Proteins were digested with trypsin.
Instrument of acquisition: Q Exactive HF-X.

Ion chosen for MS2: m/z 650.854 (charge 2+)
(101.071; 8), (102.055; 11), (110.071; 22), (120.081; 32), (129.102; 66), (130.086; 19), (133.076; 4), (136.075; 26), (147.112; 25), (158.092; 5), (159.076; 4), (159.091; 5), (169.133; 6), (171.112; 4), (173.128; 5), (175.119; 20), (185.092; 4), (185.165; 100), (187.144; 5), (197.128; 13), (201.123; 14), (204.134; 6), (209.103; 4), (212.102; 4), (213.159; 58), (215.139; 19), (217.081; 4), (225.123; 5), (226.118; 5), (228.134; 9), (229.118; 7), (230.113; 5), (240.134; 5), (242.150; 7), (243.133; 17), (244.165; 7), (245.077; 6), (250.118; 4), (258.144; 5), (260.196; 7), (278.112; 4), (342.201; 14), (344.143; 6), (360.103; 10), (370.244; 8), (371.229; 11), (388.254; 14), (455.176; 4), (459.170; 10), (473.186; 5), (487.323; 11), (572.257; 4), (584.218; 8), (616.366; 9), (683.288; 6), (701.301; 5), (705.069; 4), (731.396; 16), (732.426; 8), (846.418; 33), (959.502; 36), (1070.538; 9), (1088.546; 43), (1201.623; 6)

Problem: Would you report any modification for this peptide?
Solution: Modifications to report: none.

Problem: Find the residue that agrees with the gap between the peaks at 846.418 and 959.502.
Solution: They sit 113.084 apart, and that matches leucine or isoleucine (L/I) (residue mass 113.084).

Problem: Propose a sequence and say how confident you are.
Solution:
1) VLELDDEVQIK (prob. 99%)

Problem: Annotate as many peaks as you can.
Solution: 185.165 a2; 129.102 y1-18; 213.159 b2; 1088.546 y9; 959.502 y8; 846.418 y7; 147.112 y1; 130.086 y1-17; 215.139 internal LE-28; 243.133 internal LE; 731.396 y6; 388.254 y3; 342.201 b3; 201.123 internal LD-28; 371.229 y3-17; 487.323 y4; 102.055 imm E; 360.103 internal DDE; 459.170 internal DDEV; 616.366 y5; 1070.538 y9-18; 228.134 internal VQ; 370.244 y3-18; 101.071 imm Q; 242.150 internal QI; 229.118 internal LD; 260.196 y2; 245.077 internal DE; 344.143 internal LDD; 1201.623 y10; 473.186 internal ELDD; 225.123 internal LE-18; 217.081 internal DE-28

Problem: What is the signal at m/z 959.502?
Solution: The ion y8 accounts for m/z 959.502: the last 8 residues (LDDEVQIK), charge 1+.

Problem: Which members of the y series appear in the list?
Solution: y1, y2, y3, y4, y5, y6, y7, y8, y9 and y10.